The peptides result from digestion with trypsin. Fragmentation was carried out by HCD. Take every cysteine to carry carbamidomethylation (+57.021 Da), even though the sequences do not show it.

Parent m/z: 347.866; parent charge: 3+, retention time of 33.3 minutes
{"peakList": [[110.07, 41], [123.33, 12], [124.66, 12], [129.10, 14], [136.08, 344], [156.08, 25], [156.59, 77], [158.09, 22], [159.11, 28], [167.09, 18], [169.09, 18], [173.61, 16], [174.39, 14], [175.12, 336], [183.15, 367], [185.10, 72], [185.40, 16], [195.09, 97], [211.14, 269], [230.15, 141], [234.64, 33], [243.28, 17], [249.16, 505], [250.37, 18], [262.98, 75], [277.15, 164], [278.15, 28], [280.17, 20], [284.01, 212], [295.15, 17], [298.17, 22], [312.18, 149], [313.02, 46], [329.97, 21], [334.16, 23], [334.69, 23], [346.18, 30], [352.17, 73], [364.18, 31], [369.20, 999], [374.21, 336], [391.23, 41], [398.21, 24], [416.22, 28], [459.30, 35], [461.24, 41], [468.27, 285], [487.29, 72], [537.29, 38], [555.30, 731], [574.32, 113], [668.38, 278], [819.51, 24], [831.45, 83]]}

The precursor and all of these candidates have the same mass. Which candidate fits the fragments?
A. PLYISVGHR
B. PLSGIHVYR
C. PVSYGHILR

PLYISVGHR, listed as A. Totals of matched b and y ions: 17 for A, 6 for B and 1 for C.

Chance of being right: 99%
Peak assignments:
y1 175.12
y2 312.18
y2(2+) 156.59
y3 369.20
y3(2+) 185.10
y4 468.27
y4(2+) 234.64
y5 555.30
y5(2+) 278.15
y6 668.38
y6(2+) 334.69
y7 831.45
y7(2+) 416.22
b2 211.14
b3 374.21
b4 487.29
b5 574.32
y1-NH3 158.09
y2-NH3 295.15
y3-NH3 352.17
y5-H2O 537.29
a2 183.15
a4 459.30
internal GH-CO 167.09
internal GH 195.09
internal LY-CO 249.16
internal LY 277.15
internal YIS-H2O 346.18
internal YIS 364.18
imm. H 110.07
imm. Y 136.08